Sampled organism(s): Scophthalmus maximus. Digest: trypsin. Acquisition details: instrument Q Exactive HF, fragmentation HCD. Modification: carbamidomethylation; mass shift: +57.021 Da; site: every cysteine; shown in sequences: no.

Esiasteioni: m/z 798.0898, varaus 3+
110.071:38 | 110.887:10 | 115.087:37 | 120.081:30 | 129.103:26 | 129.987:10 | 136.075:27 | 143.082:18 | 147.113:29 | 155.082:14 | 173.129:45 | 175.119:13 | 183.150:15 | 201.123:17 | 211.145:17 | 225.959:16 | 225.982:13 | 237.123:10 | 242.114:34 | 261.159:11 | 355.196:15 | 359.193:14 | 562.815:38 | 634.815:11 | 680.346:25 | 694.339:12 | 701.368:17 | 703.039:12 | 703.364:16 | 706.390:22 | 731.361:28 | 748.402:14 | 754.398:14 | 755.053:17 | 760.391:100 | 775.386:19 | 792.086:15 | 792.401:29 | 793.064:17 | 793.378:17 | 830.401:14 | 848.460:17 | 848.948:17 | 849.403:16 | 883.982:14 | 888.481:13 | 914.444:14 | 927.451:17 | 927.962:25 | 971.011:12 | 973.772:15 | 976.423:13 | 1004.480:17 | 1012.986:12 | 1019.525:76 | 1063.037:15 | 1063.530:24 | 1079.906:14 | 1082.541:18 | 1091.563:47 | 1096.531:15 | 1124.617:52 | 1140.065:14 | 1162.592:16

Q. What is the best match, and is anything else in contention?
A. IPGSPSSATVSFHPAHISSIFPR
Probability: 90%

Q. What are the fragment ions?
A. 760.391 is y22^3, 1019.525 is y19^2, 1124.617 is y10, 1091.563 is y21^2, 110.071 is imm H, 562.815 is y10^2, 242.114 is internal PGS, 120.081 is imm F, 792.401 is prec-17^3, 1063.530 is y20^2 isotope, 706.390 is y6, 1082.541 is y21-18^2, 848.460 is y15^2, 211.145 is b2, 183.150 is a2, 355.196 is b4, 1063.037 is y20^2, 792.086 is prec-18^3, 1140.065 is y22^2, 748.402 is y13^2, 359.193 is internal SATV, 883.982 is y16^2, 175.119 is y1, 971.011 is y18^2, 634.815 is b13^2